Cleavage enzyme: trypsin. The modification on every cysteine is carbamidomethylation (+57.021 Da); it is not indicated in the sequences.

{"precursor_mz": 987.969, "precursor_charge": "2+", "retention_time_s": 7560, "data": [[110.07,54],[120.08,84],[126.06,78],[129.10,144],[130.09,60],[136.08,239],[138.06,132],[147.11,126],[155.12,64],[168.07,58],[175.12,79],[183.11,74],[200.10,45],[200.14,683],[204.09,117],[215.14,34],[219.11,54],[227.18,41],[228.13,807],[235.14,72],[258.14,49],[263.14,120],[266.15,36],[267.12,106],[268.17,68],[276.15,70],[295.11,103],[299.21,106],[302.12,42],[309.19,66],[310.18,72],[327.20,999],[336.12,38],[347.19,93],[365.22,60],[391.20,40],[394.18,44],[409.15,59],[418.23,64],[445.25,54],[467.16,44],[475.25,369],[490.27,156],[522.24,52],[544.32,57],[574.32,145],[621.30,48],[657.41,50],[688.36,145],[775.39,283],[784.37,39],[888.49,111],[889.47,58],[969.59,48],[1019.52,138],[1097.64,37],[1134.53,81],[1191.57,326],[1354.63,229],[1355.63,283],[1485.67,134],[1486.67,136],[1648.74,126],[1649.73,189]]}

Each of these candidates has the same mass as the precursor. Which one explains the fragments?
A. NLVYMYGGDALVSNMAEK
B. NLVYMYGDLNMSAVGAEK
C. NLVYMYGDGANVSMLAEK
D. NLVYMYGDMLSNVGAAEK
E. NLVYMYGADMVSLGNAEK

NLVYMYGDMLSNVGAAEK, labeled D. The b and y ions that match come to 13 for A, 15 for B, 14 for C, 20 for D and 13 for E.

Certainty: confident
Fragment assignments:
129.10  y1-H2O
130.09  y1-NH3
136.08  immonium Y
147.11  y1
200.10  internal GAA
200.14  a2
228.13  b2
235.14  internal VY-CO
258.14  y2-H2O
263.14  internal VY
267.12  internal YM-CO
276.15  y2
295.11  internal YM
299.21  a3
309.19  b3-H2O
310.18  b3-NH3
327.20  b3
336.12  internal YGD
347.19  y3
394.18  internal VYM
418.23  y4
467.16  internal MYGD
475.25  y5
490.27  b4
574.32  y6
621.30  b5
688.36  y7
775.39  y8
784.37  b6
888.49  y9
1019.52  y10
1134.53  y11
1191.57  y12
1354.63  y13
1355.63  y13 13C
1485.67  y14
1486.67  y14 13C
1648.74  y15
1649.73  y15 13C